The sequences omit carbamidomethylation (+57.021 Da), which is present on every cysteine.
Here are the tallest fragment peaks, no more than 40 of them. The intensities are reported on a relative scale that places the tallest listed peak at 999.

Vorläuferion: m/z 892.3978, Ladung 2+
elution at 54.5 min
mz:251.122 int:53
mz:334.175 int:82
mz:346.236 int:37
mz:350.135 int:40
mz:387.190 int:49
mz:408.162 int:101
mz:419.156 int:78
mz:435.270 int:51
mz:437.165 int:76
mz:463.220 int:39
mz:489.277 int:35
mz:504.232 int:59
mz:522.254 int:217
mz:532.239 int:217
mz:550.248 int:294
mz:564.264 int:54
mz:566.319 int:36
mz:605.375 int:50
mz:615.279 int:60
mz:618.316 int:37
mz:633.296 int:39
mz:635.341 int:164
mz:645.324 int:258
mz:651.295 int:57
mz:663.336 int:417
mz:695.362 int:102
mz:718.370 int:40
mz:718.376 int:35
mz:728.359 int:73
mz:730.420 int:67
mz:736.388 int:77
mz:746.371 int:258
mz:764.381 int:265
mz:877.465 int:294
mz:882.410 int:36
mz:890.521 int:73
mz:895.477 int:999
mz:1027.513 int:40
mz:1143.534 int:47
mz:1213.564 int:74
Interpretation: FMEYADQM(ox)M(ox)GLFLR
Certainty: 0.90
Mods: oxidation on M8 and oxidation on M9; Formula: C79H118N18O23S3; Calculated monoisotopic mass: 1782.7779 Da; Precursor error: +1.7 ppm; Intensity explained: 8%; Source protein: Importin subunit beta-1 (KPNB1, Q9FJD4); Position in protein: 600-613; Precursor neutral mass: 1782.781 Da
Identified fragments:
mz:251.122 int:53 "a2"
mz:334.175 int:82 "n/a"
mz:346.236 int:37 "n/a"
mz:350.135 int:40 "n/a"
mz:387.190 int:49 "n/a"
mz:408.162 int:101 "b3"
mz:419.156 int:78 "n/a"
mz:435.270 int:51 "y3"
mz:437.165 int:76 "n/a"
mz:463.220 int:39 "n/a"
mz:489.277 int:35 "n/a"
mz:504.232 int:59 "n/a"
mz:522.254 int:217 "n/a"
mz:532.239 int:217 "n/a"
mz:550.248 int:294 "n/a"
mz:564.264 int:54 "n/a"
mz:566.319 int:36 "n/a"
mz:605.375 int:50 "y5"
mz:615.279 int:60 "n/a"
mz:618.316 int:37 "n/a"
mz:633.296 int:39 "n/a"
mz:635.341 int:164 "n/a"
mz:645.324 int:258 "n/a"
mz:651.295 int:57 "n/a"
mz:663.336 int:417 "n/a"
mz:695.362 int:102 "n/a"
mz:718.370 int:40 "n/a"
mz:718.376 int:35 "n/a"
mz:728.359 int:73 "n/a"
mz:730.420 int:67 "n/a"
mz:736.388 int:77 "n/a"
mz:746.371 int:258 "n/a"
mz:764.381 int:265 "n/a"
mz:877.465 int:294 "n/a"
mz:882.410 int:36 "y7-NH3"
mz:890.521 int:73 "n/a"
mz:895.477 int:999 "n/a"
mz:1027.513 int:40 "y8"
mz:1143.534 int:47 "n/a"
mz:1213.564 int:74 "y10"

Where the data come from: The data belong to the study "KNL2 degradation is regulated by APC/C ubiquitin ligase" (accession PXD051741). The biological source of the sample is Arabidopsis thaliana. The sample: extract: IgG bead affinity purification, in-gel tryptic digest. Digestion of the proteins employed trypsin. Instrument: maXis.